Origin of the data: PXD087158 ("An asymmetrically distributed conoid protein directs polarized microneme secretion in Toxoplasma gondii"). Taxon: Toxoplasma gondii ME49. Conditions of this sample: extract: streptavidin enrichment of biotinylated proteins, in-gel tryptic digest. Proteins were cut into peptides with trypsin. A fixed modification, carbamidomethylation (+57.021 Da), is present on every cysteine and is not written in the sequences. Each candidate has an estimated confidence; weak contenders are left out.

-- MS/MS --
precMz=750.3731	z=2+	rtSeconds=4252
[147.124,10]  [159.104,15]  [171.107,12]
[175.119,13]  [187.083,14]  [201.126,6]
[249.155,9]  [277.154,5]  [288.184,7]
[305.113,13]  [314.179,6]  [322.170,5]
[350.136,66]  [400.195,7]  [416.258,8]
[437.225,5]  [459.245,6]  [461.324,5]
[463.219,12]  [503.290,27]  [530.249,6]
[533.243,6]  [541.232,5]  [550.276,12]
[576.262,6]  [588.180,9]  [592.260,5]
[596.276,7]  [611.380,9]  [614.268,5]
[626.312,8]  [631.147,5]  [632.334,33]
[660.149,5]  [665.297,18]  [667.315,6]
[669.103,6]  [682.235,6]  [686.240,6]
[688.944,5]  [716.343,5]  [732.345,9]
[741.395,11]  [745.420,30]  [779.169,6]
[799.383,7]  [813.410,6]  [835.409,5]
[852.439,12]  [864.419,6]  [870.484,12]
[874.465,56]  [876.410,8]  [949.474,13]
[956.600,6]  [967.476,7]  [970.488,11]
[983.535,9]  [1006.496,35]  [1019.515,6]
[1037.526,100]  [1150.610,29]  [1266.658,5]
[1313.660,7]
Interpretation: DAYLYELESQLR
Chance of being right: 0.99
Modified residues: none | Chemical formula: C67H102N16O23 | Mass error: +0.8 ppm | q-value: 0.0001 | Protein match: Uncharacterized protein (TGME49_230340, S8GB40) | Position in protein: 691-702 | Taxon: Toxoplasma gondii
Peak assignments: y1 = 175.119 | y3 = 416.258 | y4 = 503.290 | y5 = 632.334 | y6 = 745.420 | y7 = 874.465 | y8 = 1037.526 | y9 = 1150.610 | y10 = 1313.660 | b3 = 350.136 | b4 = 463.219 | y8-H2O = 1019.515 | int. YL = 277.154